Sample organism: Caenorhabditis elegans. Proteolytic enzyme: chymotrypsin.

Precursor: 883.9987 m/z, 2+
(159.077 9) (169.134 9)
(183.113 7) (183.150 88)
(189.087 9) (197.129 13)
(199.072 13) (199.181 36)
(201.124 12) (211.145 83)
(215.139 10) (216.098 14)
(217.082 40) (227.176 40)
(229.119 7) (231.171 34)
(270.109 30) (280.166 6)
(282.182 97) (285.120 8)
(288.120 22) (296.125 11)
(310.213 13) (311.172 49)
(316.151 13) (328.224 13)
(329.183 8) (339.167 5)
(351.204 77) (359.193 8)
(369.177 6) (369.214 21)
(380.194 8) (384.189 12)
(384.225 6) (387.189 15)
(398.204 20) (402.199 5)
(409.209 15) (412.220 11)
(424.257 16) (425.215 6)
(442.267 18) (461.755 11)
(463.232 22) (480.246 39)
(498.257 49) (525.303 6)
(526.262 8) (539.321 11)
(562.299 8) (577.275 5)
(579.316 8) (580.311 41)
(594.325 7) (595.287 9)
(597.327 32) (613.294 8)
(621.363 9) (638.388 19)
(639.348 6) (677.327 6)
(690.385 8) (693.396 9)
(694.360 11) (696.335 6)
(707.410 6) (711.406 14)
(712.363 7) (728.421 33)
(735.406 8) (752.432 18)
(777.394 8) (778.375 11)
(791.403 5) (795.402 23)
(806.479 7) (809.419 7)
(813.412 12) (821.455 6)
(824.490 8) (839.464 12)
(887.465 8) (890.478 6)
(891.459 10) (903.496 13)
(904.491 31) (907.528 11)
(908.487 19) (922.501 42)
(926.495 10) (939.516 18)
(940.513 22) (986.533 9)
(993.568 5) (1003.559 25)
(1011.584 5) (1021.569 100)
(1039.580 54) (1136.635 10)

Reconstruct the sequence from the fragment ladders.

The precursor has m/z 883.9987 and charge 2+, which gives a neutral mass of 1765.983 Da.

Here is the b series, read from the N-terminus and starting from a proton (1.007):
b2 227.176: +226.169 = perhaps L/I + L/I
b3 328.224: +101.048 = T
b4 442.267: +114.043 = N
b5 539.321: +97.054 = P
b6 638.388: +99.067 = V
b7 752.432: +114.044 = N
b8 839.464: +87.032 = S
b9 940.513: +101.049 = T
b10 1039.580: +99.067 = V
b11 1136.635: +97.055 = P
Beyond the last b ion, up to the whole peptide (MH+, less water): 612.34 = a stretch that the mass alone does not identify

Reading, N- to C-terminus: [226.169 Da]TNPVNSTVP[612.34 Da] (unresolved stretches are given as masses).

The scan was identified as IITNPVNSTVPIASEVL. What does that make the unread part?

Gap 226.169 -> II (226.168)
Gap 612.34 -> IASEVL (612.348)
Calculated mass 1765.983 Da; observed 1765.983 Da.

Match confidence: high, 99%
Peak labels: {"a(2)": 199.18, "b(2)": 227.18, "y(2)": 231.17, "ASE-H2O internal": 270.11, "PIA internal": 282.18, "ASE internal": 288.12, "b(3)-H2O": 310.21, "NPV internal": 311.17, "SEV internal": 316.15, "b(3)": 328.22, "ITN internal": 329.18, "PIAS internal": 369.21, "ASEV internal": 387.19, "PVNS internal": 398.20, "VNST internal": 402.20, "TNPV internal": 412.22, "b(4)-H2O": 424.26, "NPVN internal": 425.22, "b(4)": 442.27, "PIASE internal": 498.26, "b(5)": 539.32, "PIASEV internal": 597.33, "b(6)-NH3": 621.36, "b(6)": 638.39, "y(7)": 728.42, "b(7)-NH3": 735.41, "b(7)": 752.43, "b(8)-H2O": 821.46, "b(8)": 839.46, "b(9)-H2O": 922.50, "b(9)": 940.51, "a(10)": 1011.58, "b(10)-H2O": 1021.57, "b(10)": 1039.58, "b(11)": 1136.64}